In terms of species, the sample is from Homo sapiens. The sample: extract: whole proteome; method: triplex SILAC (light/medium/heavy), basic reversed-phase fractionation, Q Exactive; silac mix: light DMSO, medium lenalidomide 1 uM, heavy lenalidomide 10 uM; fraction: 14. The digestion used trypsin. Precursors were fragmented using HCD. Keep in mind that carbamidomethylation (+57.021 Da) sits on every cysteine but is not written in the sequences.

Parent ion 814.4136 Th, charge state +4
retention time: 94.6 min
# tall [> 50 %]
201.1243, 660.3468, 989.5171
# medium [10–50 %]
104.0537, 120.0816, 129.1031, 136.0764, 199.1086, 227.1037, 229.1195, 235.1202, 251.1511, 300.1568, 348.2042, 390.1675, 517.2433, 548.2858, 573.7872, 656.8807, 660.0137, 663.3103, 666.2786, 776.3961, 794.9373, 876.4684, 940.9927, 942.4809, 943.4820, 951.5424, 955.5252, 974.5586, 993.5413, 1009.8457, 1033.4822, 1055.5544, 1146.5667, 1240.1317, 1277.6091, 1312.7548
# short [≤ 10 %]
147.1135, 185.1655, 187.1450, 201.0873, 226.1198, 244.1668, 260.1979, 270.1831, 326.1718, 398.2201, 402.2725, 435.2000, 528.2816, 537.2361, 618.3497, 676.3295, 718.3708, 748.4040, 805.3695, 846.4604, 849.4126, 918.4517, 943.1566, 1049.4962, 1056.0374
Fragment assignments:
201.12,a2
989.52,y17^2+
660.35,y17^3+ iso1
1146.57,b10
776.40,b7
660.01,y17^3+
227.10,int EP
229.12,b2
1312.75,y12
1033.48,b9
876.47,y15^2+
104.05,M immonium
656.88,y12^2+
1277.61,b11
235.12,int PH
120.08,F immonium
666.28,int PEYFE
390.17,int PEY
199.11,int EP-CO
129.10,y1-H2O
1240.13,y21^2+
573.79,b10^2+
251.15,int HI
517.24,b9^2+
136.08,Y immonium
794.94,y14^2+
348.20,int PHI
300.16,b3
663.31,b6
974.56,y9
940.99,y16^2+
435.20,int AEPH
846.46,y8
147.11,y1
537.24,int PEYF
201.09,int AE
748.40,a7
260.20,y2
402.27,y4
226.12,int PQ
618.35,y6
718.37,int PHIPCL
Best match: DIAEPHIPCLMPEYFEPQIKDISEAALK
Est. probability: 0.99
PTMs: only the fixed ones
Theoretical neutral mass: 3253.6039 Da
Bond coverage: 17 of 27
Protein: Small ribosomal subunit protein mS39 (PTCD3, Q96EY7)
Location: 131-158
Taxon: Homo sapiens